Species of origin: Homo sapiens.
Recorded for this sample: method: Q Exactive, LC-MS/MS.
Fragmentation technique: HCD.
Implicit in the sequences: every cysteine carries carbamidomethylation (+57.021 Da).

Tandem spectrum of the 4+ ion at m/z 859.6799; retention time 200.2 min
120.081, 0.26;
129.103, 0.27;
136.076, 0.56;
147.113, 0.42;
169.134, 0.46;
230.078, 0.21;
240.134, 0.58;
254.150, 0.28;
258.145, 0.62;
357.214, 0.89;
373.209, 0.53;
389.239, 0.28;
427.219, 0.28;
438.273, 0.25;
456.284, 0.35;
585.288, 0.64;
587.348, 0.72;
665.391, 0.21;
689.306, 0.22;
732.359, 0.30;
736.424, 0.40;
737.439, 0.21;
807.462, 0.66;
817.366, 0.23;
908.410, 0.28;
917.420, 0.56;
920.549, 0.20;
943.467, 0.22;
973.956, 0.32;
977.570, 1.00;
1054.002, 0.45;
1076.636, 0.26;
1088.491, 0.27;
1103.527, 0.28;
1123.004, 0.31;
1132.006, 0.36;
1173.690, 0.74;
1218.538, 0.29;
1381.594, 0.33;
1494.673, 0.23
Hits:
  SGYMHIQCTKPDTVGSALNDSPVGLAAYILEK (prob. 90%)
Molecular formula: C150H239N39O49S2
Calculated mass: 3434.6850 Da
Mass error: +1.6 ppm
Backbone bonds with an ion: 14 of 31
Protein: Epoxide hydrolase 1 (EPHX1, P07099)
Species: Homo sapiens
Precursor neutral mass: 3434.690 Da
Peak assignments: [(147.113, "y1"), (389.239, "y3"), (665.391, "y5"), (736.424, "y6"), (807.462, "y7"), (920.549, "y8"), (977.570, "y9"), (1076.636, "y10"), (1173.690, "y11"), (587.348, "y11²⁺"), (689.306, "b6"), (817.366, "b7"), (917.420, "b17²⁺"), (973.956, "b18²⁺"), (1088.491, "b20²⁺"), (1132.006, "b21²⁺"), (129.103, "y1-H2O"), (258.145, "y2-H2O"), (908.410, "b17-H2O²⁺"), (1123.004, "b21-H2O²⁺"), (230.078, "internal-ND"), (254.150, "internal-PVG"), (438.273, "internal-PVGLA"), (136.076, "Y immonium")]